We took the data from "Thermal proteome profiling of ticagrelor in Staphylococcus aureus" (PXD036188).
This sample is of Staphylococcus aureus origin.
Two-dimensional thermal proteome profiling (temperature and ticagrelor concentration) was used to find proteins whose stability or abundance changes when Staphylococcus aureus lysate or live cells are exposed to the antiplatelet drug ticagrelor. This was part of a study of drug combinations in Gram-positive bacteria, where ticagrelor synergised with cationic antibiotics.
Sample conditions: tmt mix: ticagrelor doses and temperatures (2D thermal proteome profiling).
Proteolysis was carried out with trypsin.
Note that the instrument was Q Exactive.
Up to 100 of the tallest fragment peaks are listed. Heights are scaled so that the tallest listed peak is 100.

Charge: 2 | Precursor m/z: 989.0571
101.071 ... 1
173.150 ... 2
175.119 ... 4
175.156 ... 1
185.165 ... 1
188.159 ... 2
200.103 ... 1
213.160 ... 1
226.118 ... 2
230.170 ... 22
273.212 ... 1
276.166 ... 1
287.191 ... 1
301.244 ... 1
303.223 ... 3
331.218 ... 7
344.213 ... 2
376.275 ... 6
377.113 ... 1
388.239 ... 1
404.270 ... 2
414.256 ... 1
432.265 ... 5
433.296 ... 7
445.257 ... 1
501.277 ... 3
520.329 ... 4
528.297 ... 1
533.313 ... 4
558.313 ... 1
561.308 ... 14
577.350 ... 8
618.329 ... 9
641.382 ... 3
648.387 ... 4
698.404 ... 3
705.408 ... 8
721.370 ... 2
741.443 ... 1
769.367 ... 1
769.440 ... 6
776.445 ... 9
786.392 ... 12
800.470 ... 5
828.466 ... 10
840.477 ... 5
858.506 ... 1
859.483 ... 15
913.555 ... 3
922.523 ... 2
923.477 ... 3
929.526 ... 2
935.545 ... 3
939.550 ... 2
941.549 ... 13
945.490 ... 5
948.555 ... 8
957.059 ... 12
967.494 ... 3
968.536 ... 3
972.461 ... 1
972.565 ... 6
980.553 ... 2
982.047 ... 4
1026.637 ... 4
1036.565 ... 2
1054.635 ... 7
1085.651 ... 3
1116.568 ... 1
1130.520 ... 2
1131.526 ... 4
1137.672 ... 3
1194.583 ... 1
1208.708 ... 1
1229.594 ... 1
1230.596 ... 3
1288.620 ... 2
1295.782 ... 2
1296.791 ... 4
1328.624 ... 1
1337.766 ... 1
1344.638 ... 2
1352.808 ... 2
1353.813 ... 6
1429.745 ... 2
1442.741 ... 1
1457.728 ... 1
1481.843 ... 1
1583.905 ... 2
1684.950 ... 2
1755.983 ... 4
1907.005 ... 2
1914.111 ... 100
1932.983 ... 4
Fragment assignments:
200.103	AGA internal
230.170	cleaved tag
303.223	a1
331.218	b1
376.275	y1
404.270	a2
414.256	b2-H2O
432.265	b2
433.296	y2
520.329	y3
533.313	a3
561.308	b3
577.350	y4
618.329	b4
648.387	y5
705.408	y6
776.445	y7
800.470	a6
828.466	b6
859.483	y8-CH4SO
913.555	a7
923.477	y8
941.549	b7
957.059	prec-CH4SO++
972.565	y9-CH4SO
980.553	prec-NH3++
1026.637	a8
1036.565	y9
1054.635	b8
1085.651	y10-CH4SO
1137.672	b9-CH4SO
1208.708	b10-CH4SO
1295.782	y12-CH4SO
1352.808	y13-CH4SO
1481.843	y14-CH4SO
Assignment: [TMT6plex]-TTEGPLLIM[Oxidation]AGAGSGK[TMT6plex] [99%]
PTMs: a TMT 6/10/11-plex tag on the N-terminus, oxidation on M9 and a TMT 6/10/11-plex tag on K16; Theoretical neutral mass: 1976.1018 Da; Precursor error: -1.1 ppm; Explained intensity: 46%; Protein match: ATP-dependent DNA helicase PcrA (pcrA, P64318); Location: 18-33; Neutral mass: 1976.100 Da